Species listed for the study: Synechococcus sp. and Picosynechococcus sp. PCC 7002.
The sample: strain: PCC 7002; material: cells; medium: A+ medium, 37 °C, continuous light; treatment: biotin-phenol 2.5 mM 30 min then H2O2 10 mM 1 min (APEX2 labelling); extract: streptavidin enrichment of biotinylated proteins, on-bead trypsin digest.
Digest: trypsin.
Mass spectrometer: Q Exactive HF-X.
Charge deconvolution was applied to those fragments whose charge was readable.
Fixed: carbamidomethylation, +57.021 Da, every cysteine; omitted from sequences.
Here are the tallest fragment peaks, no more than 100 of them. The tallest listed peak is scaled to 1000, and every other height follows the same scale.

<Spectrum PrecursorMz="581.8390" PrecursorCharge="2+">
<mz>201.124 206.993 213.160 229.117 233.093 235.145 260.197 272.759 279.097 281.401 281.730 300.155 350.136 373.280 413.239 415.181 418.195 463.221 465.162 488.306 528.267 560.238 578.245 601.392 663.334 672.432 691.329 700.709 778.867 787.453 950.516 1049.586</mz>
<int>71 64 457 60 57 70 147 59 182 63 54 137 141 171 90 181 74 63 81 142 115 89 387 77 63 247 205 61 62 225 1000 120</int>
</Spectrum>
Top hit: IVYDALDIIK
Probability: 0.99
Elemental formula: C55H91N11O16
Calculated mass: 1161.6645 Da
Mass error: -0.9 ppm
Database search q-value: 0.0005
Measured neutral mass: 1161.663 Da
Residues whose order the peaks leave open: I9-K10
Marked peaks: 950.516 y8; 213.160 b2; 672.432 y6; 787.453 y7; 279.097 int(YD); 415.181 int(DALD); 373.280 y3; 260.197 y2; 488.306 y4; 350.136 int(YDA); 300.155 int(DAL); 1049.586 y9; 413.239 int(ALDI); 601.392 y5; 201.124 int(LD-CO); 463.221 int(YDAL); 229.117 int(LD)